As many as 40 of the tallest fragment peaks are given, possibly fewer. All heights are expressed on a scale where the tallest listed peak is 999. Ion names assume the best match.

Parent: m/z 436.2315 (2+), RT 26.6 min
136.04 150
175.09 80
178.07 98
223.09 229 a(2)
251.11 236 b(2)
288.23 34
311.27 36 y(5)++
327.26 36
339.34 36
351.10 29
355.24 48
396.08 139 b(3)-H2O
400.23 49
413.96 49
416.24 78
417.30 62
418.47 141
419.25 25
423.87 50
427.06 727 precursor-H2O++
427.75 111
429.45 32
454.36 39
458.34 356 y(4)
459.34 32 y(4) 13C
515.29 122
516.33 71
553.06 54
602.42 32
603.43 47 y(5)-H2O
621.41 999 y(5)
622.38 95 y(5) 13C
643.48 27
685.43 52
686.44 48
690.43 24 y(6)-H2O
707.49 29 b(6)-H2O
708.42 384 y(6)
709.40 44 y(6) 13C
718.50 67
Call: YSYPLTK, probability 90%
PTMs: none; Cleavages seen: 3 of 6; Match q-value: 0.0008; Precursor neutral mass: 870.448 Da; Order not shown by the fragments: P4-K7

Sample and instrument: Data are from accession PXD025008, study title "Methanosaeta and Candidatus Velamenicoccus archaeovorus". Experimental condition: run type: fraction series; organism: Methanosaeta and Candidatus Velamenicoccus archaeovorus (enrichment culture); material: cells; medium: methanogenic medium with limonene as carbon source; fraction: gel slice 10. The proteins had been digested by trypsin. Spectra were acquired by CID fragmentation; the instrument was LTQ Orbitrap Velos. Expect fragment mass errors of up to 0.5 m/z.